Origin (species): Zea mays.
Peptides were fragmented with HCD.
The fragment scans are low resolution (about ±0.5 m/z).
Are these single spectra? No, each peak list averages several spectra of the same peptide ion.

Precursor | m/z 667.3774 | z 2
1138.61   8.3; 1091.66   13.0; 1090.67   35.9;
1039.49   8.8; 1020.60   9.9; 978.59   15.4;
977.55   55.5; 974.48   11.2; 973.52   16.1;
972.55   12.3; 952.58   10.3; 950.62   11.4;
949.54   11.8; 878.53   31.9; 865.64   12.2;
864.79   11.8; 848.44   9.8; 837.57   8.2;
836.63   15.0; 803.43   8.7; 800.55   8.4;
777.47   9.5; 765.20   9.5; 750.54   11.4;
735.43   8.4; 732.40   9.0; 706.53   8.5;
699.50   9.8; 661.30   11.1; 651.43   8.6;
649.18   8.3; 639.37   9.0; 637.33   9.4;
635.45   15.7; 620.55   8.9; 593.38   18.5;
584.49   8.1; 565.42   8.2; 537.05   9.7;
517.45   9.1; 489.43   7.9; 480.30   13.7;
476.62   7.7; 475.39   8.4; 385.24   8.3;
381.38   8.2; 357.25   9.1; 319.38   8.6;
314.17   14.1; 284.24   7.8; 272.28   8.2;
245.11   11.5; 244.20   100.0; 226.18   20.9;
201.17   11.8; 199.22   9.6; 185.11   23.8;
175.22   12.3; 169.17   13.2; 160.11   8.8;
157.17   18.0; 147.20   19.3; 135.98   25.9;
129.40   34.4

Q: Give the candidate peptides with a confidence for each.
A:
* LAEALHDGAVIPK, firm

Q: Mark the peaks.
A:
m/z 147.20: y1
m/z 157.17: a2
m/z 185.11: b2
m/z 226.18: y2-H2O
m/z 244.20: y2
m/z 314.17: b3
m/z 357.25: y3 or a4
m/z 385.24: b4
m/z 475.39: y9^2+
m/z 480.30: b5-H2O
m/z 489.43: b10^2+
m/z 584.49: y6
m/z 635.45: b6
m/z 699.50: y7
m/z 732.40: b7-H2O
m/z 750.54: b7
m/z 836.63: y8
m/z 837.57: y8 isotope
m/z 878.53: b9
m/z 949.54: y9
m/z 977.55: b10
m/z 978.59: b10 isotope
m/z 1020.60: y10
m/z 1090.67: b11
m/z 1091.66: b11 isotope

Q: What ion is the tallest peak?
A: The peak at m/z 244.20 belongs to y2, i.e. the last 2 residues (PK), charge 1+.

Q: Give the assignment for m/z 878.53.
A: m/z 878.53: b9, the first 9 residues (LAEALHDGA), charge 1+.

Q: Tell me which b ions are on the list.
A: b2, b3, b4, b6, b7, b9, b10 and b11.

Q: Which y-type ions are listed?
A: y1, y2, y6, y7, y8, y9 and y10.